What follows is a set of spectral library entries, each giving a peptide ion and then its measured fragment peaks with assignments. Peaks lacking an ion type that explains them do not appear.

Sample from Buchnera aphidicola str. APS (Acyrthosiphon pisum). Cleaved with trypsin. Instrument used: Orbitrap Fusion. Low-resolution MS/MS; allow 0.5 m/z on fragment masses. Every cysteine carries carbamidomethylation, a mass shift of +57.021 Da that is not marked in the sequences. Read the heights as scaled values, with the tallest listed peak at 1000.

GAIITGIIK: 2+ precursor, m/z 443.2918
129.08, 429 b2
147.13, 391 y1
242.15, 280 b3
260.25, 522 y2
430.37, 268 y4
531.39, 935 y5
532.36, 176 y5 isotope
644.52, 1000 y6
645.50, 228 y6 isotope
757.63, 196 y7
758.64, 89 y7 isotope
ID confidence: very high, 99%

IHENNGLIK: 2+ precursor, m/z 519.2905
110.16, 250 immonium H
129.07, 742 y1-H2O
147.08, 616 y1
223.23, 253 a2
251.21, 410 b2
260.27, 310 y2
373.24, 103 y3
380.33, 132 b3
430.31, 102 y4
462.77, 1000 y8++
510.54, 276 parent-H2O++
665.42, 409 b6
778.47, 334 b7
787.48, 549 y7
788.44, 229 y7 isotope
ID confidence: very high, 99%

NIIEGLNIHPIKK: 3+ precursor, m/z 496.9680
110.24, 74 immonium H
129.09, 359 y1-H2O
147.15, 196 y1
171.07, 79 b3++
200.12, 1000 a2
228.12, 274 b2
243.17, 115 y4++
275.21, 126 y2
341.30, 74 b3
485.45, 400 y4
510.40, 216 y9++
551.47, 159 b10++
575.08, 221 y10++
631.49, 198 y11++
849.63, 156 y7
1019.68, 172 y9
1020.78, 83 y9 isotope
ID confidence: very high, 99%

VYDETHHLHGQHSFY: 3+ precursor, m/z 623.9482
120.17, 332 immonium F
136.10, 1000 immonium Y
235.23, 793 a2
329.20, 150 y2
553.23, 169 y4
738.40, 176 y6
771.34, 157 b13++
804.50, 527 y13++
875.51, 152 y7
885.81, 338 y14++
ID confidence: very high, 99%

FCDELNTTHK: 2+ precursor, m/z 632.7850
129.12, 418 y1-H2O
147.10, 216 y1
266.19, 204 y2-H2O
280.13, 144 a2
284.24, 374 y2
308.14, 221 b2
405.12, 223 b3-H2O
423.08, 169 b3
486.30, 179 y4
559.49, 242 y9++
600.44, 217 y5
713.50, 278 y6
842.48, 212 y7
957.54, 1000 y8
958.65, 169 y8 isotope
1117.63, 194 y9
ID confidence: very high, 99%